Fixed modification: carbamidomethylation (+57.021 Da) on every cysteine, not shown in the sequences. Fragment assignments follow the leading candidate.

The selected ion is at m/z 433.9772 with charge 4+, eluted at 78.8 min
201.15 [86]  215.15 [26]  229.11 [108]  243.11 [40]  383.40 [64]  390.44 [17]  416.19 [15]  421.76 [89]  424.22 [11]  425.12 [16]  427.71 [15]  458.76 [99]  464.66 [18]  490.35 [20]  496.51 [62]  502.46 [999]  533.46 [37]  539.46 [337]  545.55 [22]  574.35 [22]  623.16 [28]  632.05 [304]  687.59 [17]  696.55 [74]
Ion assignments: {"574.35": "y11(2+)", "383.40": "y11(3+)", "632.05": "y12(2+)", "421.76": "y12(3+)", "696.55": "y13(2+)", "502.46": "y14(3+)", "229.11": "b2", "458.76": "y13-H2O(3+)", "539.46": "y15-H2O(3+)", "201.15": "a2"}
Sequences that fit:
* VELEN[+0.9840]GHEILAHVSGK (high)
PTMs: deamidation on N5
Molecular formula: C75H121N21O26
Monoisotopic mass: 1731.8792 Da
Mass error: +0.3 ppm
Cleavages seen: 4 of 15
Protein: Translation initiation factor IF-1 (infA, A6QJ70)
Residues: 24-39
Residues whose order the peaks leave open: V1-E2, G6-K16

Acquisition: The analysed material came from Staphylococcus aureus subsp. aureus str. Newman. Conditions of this sample: strain: Newman; material: cells; medium: chemically defined medium without methionine; treatment: methionine addition after methionine deprivation; dose: 10 mM methionine; time: 60 min after methionine addition; method: Orbitrap Elite, label-free. The protease here was trypsin. Precursor fragmentation: CID. Fragment tolerance: 0.5 m/z.